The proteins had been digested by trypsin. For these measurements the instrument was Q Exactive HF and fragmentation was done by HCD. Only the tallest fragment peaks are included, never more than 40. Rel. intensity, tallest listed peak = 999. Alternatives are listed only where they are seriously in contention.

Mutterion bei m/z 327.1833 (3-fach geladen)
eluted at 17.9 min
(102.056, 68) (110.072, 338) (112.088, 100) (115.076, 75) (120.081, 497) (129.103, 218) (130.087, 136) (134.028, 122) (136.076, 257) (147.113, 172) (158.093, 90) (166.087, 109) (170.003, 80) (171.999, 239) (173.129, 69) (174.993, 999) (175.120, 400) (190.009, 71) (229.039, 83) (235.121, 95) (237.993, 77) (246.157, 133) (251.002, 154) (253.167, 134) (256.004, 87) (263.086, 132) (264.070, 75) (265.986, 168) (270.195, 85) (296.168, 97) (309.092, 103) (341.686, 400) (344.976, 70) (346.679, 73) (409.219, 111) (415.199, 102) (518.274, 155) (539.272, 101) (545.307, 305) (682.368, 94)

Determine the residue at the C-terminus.
Arginine, i.e. R.

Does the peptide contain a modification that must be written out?
No, there is none to report.

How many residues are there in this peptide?
9 residues in total.

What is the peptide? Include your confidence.
ISPHGLEAR 98%

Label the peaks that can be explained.
m/z 102.06: immonium E
m/z 110.07: immonium H
m/z 112.09: immonium R-NH3
m/z 158.09: y1-NH3
m/z 173.13: a2
m/z 175.12: y1
m/z 246.16: y2
m/z 341.69: y6++
m/z 545.31: y5
m/z 682.37: y6

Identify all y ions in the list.
y1, y2, y5 and y6.